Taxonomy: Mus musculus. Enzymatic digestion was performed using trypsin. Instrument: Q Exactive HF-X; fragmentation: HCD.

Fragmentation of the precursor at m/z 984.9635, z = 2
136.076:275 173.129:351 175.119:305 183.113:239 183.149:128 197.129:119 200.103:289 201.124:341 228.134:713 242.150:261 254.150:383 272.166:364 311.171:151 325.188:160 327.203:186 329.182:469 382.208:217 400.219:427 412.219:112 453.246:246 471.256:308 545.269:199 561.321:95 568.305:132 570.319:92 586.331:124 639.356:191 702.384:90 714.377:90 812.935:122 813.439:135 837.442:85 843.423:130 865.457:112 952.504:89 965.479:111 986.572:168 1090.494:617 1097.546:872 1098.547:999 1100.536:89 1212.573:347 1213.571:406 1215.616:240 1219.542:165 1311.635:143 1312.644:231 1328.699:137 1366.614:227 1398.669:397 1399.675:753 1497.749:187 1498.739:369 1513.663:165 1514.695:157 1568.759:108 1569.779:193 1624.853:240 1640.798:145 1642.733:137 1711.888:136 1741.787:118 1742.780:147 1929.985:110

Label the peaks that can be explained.
175.119 is y1 | 228.134 is b2 | 327.203 is b3 | 545.269 is y5 | 1090.494 is y9 | 1219.542 is y10 | 1366.614 is y11 | 1513.663 is y12 | 1642.733 is y13 | 1741.787 is y14 | 1742.780 is y14 M+1

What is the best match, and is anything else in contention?
* VQVEFFEPFWDSGEPR (99%)
Likely interfering peptide: SIQAAVSVDPFYEMLAAR, 2+, precursor 984.50. Ions: 201.124 is b2 | 329.182 is b3 | 400.219 is b4 | 471.256 is b5 | 561.321 is y5 | 1097.546 is y9 | 1212.573 is y10 | 1311.635 is y11 | 1398.669 is y12 | 1497.749 is y13